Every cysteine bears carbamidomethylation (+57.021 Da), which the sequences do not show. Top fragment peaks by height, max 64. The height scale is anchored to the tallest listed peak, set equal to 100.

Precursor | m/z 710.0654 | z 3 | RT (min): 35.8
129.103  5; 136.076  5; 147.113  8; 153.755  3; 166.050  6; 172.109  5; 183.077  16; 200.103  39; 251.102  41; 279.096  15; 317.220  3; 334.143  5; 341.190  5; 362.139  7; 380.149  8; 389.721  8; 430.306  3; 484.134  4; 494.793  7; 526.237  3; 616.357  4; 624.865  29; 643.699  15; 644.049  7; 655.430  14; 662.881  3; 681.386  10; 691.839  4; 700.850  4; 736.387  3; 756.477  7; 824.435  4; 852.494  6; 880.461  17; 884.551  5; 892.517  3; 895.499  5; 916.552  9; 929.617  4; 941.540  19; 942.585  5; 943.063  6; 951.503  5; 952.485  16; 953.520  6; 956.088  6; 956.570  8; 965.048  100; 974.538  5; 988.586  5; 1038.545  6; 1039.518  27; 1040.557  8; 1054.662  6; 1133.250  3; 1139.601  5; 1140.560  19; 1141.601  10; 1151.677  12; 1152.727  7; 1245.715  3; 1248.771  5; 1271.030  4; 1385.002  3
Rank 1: AQPPRTQTPPLGQTPQLGLK
Confidence: strong
Modified residues: none
Elemental formula: C94H158N28O28
Explained intensity: 43%
From protein: Eukaryotic translation initiation factor 4 gamma 2 (EIF4G2, P78344)
Protein positions: 501-520
Precursor neutral mass: 2127.174 Da
Peak labels:
y1-H2O	129.103
y1	147.113
a2	172.109
b2-NH3	183.077
b2	200.103
y3	317.220
y4	430.306
y12-NH3²⁺	616.357
y12²⁺	624.865
y18³⁺	643.699
b8	880.461
y9	941.540
y18²⁺	965.048
y11	1151.677

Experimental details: The sample comes from Homo sapiens. MS2 fragmentation method: HCD.